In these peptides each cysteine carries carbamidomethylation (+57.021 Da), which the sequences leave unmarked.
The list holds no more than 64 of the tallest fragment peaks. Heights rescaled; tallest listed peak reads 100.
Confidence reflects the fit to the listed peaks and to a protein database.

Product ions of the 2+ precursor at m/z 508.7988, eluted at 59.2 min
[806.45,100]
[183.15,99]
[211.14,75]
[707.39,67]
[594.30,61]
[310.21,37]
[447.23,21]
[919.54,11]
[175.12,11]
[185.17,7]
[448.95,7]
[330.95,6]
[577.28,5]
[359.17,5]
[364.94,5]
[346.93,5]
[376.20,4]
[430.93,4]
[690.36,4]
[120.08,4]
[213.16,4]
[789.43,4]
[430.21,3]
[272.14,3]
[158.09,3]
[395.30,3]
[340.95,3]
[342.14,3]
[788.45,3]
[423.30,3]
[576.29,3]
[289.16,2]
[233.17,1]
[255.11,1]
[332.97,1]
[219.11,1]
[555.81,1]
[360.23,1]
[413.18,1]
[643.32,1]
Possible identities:
  PIVIFASNR, very high, 99%
PTMs: none | Chemical formula: C47H77N13O12 | Monoisotopic mass: 1015.5815 Da | Precursor mass error: +1.6 ppm | Share of listed intensity explained: 93% | Bond coverage: 8 of 8 | Protein: RuvB-like 1 (RUVBL1, Q9Y265) | Observed mass: 1015.583 Da | Residues whose order the peaks leave open: none
Annotation:
806.45 y7
183.15 a2
211.14 b2
707.39 y6
594.30 y5
310.21 b3
447.23 y4
919.54 y8
175.12 y1
185.17 internal IV-28
577.28 y5-17
359.17 y3-17
376.20 y3
690.36 y6-17
120.08 immonium F
213.16 internal IV
789.43 y7-17
430.21 y4-17
272.14 y2-17
158.09 y1-17
395.30 a4
788.45 y7-18
423.30 b4
576.29 y5-18
289.16 y2
219.11 internal FA
360.23 internal VIF

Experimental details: The sample derives from Homo sapiens. Tandem mass spectra were obtained by HCD.